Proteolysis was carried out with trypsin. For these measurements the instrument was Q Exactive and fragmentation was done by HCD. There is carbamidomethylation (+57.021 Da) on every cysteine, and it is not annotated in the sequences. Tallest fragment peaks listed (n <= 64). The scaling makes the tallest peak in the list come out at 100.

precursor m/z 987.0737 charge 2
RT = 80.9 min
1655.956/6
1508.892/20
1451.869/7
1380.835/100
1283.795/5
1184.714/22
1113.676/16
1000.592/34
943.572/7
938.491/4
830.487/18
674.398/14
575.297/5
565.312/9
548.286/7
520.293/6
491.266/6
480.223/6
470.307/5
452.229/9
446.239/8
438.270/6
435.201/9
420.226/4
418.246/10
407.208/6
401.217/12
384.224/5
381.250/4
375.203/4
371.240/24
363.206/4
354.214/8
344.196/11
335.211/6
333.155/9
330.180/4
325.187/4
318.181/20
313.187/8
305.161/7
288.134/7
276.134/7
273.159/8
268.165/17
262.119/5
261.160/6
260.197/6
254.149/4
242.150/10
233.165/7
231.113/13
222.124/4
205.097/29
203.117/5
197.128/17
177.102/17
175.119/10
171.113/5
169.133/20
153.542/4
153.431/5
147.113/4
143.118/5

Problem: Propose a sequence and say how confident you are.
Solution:
#1 GFLFGAPVALGLGVGFVPVR: confident, 99%

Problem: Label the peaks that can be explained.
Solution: 175.119 [y1 +R], 371.240 [y3 +PV], 470.307 [y4 +V], 674.398 [y6 +GF], 830.487 [y8 +GV], 943.572 [y9 +L], 1000.592 [y10 +G], 1113.676 [y11 +L], 1184.714 [y12 +A], 1380.835 [y14 +PV], 1451.869 [y15 +A], 1508.892 [y16 +G], 1655.956 [y17 +F], 205.097 [b2 +GF], 318.181 [b3 +L], 354.214 [y3-NH3], 575.297 [b6-H2O], 177.102 [a2], 143.118 [int(VA-CO)], 169.133 [int(PV-CO)], 171.113 [int(VA)], 197.128 [int(PV)], 233.165 [int(FL-CO)], 242.150 [int(ALG)], 261.160 [int(FL)], 268.165 [int(APV)], 276.134 [int(FGA)], 325.187 [int(GAPV)], 344.196 [int(FVP)], 381.250 [int(PVAL)], 401.217 [int(GFVP)], 438.270 [int(PVALG)]

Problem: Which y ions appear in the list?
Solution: y1, y3, y4, y6, y8, y9, y10, y11, y12, y14, y15, y16 and y17.